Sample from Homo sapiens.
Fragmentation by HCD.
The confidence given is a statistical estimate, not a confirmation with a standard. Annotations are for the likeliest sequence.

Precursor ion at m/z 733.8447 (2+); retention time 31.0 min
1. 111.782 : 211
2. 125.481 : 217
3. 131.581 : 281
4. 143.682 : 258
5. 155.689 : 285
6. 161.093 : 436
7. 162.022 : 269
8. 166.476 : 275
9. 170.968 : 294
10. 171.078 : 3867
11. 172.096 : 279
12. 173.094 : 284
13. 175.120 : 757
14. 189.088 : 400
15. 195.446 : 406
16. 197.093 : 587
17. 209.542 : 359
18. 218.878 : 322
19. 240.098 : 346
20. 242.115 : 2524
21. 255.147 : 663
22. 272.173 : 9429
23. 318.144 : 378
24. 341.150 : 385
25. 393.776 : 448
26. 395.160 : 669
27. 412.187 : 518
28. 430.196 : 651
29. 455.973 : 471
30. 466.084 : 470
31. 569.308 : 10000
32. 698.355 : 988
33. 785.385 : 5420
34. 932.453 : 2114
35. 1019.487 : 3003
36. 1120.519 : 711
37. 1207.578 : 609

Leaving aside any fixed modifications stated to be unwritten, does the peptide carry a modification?
No, none to report.

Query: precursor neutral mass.
The value is 1465.675 Da, the product of (m/z − 1.00728) and 2.

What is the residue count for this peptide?
Its length is 14 residues.

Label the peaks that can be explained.
y(1) = 175.120, y(2) = 272.173, y(5) = 569.308, y(6) = 698.355, y(7) = 785.385, y(8) = 932.453, y(9) = 1019.487, b(2) = 189.088, y(2)-NH3 = 255.147, b(2)-H2O = 171.078, b(3)-H2O = 242.115, b(5)-H2O = 430.196, a(2) = 161.093, TA internal = 173.094

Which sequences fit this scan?
STASTSFSEPAEPR
Estimated confidence: 99%
Competing matches: none

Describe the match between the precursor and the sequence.
Calculated m/z: 733.8415; error: +4.3 ppm.

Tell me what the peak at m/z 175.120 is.
What appears at m/z 175.120 is y(1), namely the last residue (R), charge 1+.

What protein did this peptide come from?
Proline-rich protein 14 (PRR14, Q9BWN1), residues 402 to 415.